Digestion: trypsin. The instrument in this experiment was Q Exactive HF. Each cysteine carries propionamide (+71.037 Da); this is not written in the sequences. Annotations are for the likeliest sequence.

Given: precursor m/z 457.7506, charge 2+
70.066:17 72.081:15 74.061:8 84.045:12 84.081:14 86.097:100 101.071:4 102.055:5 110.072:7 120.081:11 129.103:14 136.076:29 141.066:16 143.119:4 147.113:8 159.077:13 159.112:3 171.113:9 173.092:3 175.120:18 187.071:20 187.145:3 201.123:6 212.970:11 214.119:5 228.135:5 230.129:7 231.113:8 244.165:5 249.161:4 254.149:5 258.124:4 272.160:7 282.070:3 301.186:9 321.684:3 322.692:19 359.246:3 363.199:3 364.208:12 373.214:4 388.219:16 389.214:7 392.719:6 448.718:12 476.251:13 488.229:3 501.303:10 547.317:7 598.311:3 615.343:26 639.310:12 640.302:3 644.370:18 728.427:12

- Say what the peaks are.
  147.113: y1 +K, 244.165: y2 +P, 301.186: y3 +G, 388.219: y4 +S, 501.303: y5 +I, 615.343: y6 +N, 728.427: y7 +I, 187.071: b2 +AD, 129.103: y1-H2O, 159.077: a2, 272.160: a3, 201.123: int. IS, 228.135: int. IN, 70.066: P immonium, 84.081: K-NH3 immonium, 86.097: L/I immonium

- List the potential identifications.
  ADINISGPK
How sure: high, 99%

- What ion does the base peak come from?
  Assignment for m/z 86.097: L/I immonium, i.e. the immonium ion of leucine or isoleucine.

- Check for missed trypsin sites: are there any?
  There are none.

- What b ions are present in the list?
  b2.